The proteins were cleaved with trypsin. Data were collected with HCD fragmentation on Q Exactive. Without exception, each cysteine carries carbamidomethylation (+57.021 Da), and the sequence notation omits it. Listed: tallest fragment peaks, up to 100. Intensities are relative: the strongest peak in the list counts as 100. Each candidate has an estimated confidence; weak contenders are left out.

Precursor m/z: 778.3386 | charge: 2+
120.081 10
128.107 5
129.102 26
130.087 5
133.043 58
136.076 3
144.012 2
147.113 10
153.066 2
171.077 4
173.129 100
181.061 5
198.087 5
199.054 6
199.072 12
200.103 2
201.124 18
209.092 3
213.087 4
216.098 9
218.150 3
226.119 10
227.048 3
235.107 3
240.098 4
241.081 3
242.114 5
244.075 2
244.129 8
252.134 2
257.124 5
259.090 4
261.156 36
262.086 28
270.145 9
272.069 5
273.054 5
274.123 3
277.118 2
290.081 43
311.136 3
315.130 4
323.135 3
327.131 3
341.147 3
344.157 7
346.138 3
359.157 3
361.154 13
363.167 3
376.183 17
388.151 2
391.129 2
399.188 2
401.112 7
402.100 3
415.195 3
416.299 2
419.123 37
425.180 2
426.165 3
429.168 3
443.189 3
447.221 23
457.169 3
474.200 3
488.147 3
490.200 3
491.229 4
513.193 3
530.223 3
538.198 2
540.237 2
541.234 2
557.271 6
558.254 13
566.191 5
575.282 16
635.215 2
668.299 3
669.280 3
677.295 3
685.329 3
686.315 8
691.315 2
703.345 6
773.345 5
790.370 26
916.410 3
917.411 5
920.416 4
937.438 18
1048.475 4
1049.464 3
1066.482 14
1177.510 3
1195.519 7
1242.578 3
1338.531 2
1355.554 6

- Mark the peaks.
  y1 +K (147.113), y2 +N (261.156), y3 +D (376.183), y4 +A (447.221), y5 +Q (575.282), y6 +Q (703.345), y7 +S (790.370), y8 +F (937.438), y9 +E (1066.482), y10 +E (1195.519), y11 +C (1355.554), b2 +SI (201.124), b3 +C (361.154), b4 +E (490.200), y1-H2O (129.102), y1-NH3 (130.087), y2-NH3 (244.129), y3-NH3 (359.157), y5-H2O (557.271), y5-NH3 (558.254), y6-H2O (685.329), y6-NH3 (686.315), y7-NH3 (773.345), y8-NH3 (920.416), y9-H2O (1048.475), y9-NH3 (1049.464), y10-H2O (1177.510), y11-NH3 (1338.531), y11-H2O^2 (669.280), a2 (173.129), int. SQ-H2O (198.087), int. QA (200.103), int. SQ (216.098), int. FS (235.107), int. QQ (257.124), int. CE-CO (262.086), int. CE-H2O (272.069), int. IC (274.123), int. EF (277.118), int. CE (290.081), int. QAD (315.130), int. SQQ (344.157), int. FSQ (363.167), int. CEE-H2O (401.112), int. SQQA (415.195), int. CEE (419.123), int. QQAD (443.189), int. FSQQ (491.229), int. CEEF (566.191), immonium F (120.081), immonium C(cam) (133.043)

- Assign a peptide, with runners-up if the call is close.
  SICEEFSQQADNK (confidence 0.99)

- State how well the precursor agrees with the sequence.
  Taking 778.3383 as the calculated m/z, the error equals +0.4 ppm.

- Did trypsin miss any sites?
  No, none.

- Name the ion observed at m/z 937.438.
  The peak at m/z 937.438 is assigned to y8, which represents the last 8 residues (FSQQADNK), charge 1+.

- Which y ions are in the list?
  y1, y2, y3, y4, y5, y6, y7, y8, y9, y10 and y11.